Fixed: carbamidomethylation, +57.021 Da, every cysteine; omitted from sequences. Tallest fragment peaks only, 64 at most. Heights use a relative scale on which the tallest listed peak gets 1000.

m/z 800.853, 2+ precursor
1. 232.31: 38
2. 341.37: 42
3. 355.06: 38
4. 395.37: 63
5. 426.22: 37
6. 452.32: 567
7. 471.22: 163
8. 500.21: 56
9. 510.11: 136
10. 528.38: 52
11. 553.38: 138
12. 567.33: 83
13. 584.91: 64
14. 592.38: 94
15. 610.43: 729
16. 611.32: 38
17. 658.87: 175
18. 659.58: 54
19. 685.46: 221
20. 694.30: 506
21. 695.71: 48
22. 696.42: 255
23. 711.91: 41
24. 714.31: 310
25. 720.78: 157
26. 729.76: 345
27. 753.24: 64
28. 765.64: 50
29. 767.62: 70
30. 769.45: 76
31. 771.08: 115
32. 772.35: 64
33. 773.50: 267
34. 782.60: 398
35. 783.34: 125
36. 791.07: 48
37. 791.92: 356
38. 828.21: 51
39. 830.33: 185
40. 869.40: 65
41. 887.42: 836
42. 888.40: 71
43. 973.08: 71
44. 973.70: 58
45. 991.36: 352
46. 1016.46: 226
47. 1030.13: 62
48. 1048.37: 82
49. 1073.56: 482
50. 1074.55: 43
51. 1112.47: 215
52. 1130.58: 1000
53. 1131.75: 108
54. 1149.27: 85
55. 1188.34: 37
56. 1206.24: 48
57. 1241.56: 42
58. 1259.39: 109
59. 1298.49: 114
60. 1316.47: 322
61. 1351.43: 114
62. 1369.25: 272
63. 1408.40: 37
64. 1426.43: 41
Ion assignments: y2 (232.31), y3 (395.37), y4 (452.32), b6 (471.22), b7-H2O (510.11), y5 (553.38), b8-H2O (567.33), y6-H2O (592.38), y6 (610.43), y6 isotope (611.32), y14^2 (658.87), y15-H2O^2 (685.46), y15^2 (694.30), b9-H2O (696.42), b9 (714.31), y16^2 (729.76), b10-H2O (753.24), y17^2 (765.64), y7 (773.50), prec-H2O^2 (791.92), b11 (828.21), y8 (830.33), y9-H2O (869.40), y9 (887.42), y9 isotope (888.40), b12 (991.36), y10 (1016.46), b13 (1048.37), y11 (1073.56), y11 isotope (1074.55), y12-H2O (1112.47), y12 (1130.58), y12 isotope (1131.75), b14 (1149.27), y13-H2O (1241.56), y13 (1259.39), y14-H2O (1298.49), y14 (1316.47), b16-H2O (1351.43), b17 (1426.43)
Candidate: AAAAGEGGEGGYGTGYGR
Probability correct: 99%
Competing matches: none found
Matched intensity: 82% | Cleavages seen: 17 of 17 | Source protein: Major ampullate spidroin 3B variant 1 (MaSp3B1, A0A8X6QY90) | Organism: Nephila pilipes | Neutral mass: 1599.691 Da | Peptide ends: one end was not made by the enzyme

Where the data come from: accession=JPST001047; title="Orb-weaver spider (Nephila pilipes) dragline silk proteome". The biological material was derived from Nephila pilipes. Experimental condition: material: dragline silk. Digestion enzyme: trypsin. Mass spectrometer: LTQ Orbitrap. MS2 resolution: low (0.5 m/z tolerance).